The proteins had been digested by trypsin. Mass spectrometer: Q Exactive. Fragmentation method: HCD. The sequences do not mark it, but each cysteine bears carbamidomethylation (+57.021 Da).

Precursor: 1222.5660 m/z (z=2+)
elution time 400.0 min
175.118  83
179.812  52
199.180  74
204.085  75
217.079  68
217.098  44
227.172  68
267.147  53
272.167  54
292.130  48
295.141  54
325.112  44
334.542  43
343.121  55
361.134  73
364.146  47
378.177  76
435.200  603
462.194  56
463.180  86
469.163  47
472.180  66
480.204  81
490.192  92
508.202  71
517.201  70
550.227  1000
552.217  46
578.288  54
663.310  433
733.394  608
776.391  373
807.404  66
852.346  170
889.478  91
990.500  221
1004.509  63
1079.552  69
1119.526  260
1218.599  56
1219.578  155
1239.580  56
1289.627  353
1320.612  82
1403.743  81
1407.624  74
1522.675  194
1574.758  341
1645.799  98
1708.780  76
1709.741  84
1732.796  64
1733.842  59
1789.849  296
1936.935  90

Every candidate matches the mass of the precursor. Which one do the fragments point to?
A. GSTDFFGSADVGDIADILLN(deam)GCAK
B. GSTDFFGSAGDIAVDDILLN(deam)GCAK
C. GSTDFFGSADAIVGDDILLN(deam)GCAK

B: GSTDFFGSAGDIAVDDILLN(deam)GCAK. Matched fragment ions of the b and y series: 13 for A, 16 for B and 14 for C.

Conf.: 99%
Interpreted peaks: internal TD = 217.08 | internal FF-CO = 267.15 | internal FF = 295.14 | b4-H2O = 343.12 | b4 = 361.13 | internal TDF = 364.15 | y3 = 378.18 | y4 = 435.20 | a5 = 480.20 | b5-H2O = 490.19 | b5 = 508.20 | y5 = 550.23 | y6 = 663.31 | y7 = 776.39 | b9-H2O = 852.35 | y8 = 889.48 | y9 = 1004.51 | y10 = 1119.53 | y11 = 1218.60 | y12 = 1289.63 | y15 = 1574.76 | y16 = 1645.80 | y18 = 1789.85 | y19 = 1936.94